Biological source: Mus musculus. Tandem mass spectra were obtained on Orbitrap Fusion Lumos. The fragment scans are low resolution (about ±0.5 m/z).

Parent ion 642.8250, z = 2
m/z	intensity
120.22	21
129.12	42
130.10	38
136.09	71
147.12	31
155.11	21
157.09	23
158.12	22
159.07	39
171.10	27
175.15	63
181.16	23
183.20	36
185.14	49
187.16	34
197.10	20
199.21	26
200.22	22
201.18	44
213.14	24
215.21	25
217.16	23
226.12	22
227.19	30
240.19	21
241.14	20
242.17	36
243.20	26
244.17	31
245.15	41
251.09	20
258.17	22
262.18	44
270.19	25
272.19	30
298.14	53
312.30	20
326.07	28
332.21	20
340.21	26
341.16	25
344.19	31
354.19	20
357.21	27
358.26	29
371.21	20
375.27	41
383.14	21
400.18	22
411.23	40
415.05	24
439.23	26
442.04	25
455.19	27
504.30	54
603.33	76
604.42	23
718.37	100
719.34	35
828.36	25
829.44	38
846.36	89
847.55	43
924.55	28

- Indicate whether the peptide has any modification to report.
  Yes. Mods: cyclisation to pyroglutamate on the N-terminus.

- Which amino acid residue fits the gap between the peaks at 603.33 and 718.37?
  Gap 115.04: aspartate (D), residue mass 115.03.

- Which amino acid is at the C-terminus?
  Arginine, symbol R.

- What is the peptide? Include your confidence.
  (pyro)-QDVIQDVEISR, 99%

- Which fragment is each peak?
  718.37 y6
846.36 y7
603.33 y5
175.15 y1
504.30 y4
298.14 a3
262.18 y2
847.55 y7 isotope
375.27 y3
411.23 a4
719.34 y6 isotope
227.19 b2
358.26 y3-NH3
326.07 b3
357.21 y3-H2O
439.23 b4
604.42 y5 isotope
157.09 y1-H2O

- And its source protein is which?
  MAP kinase-activating death domain protein (Madd, Q80U28), residues 994 to 1004.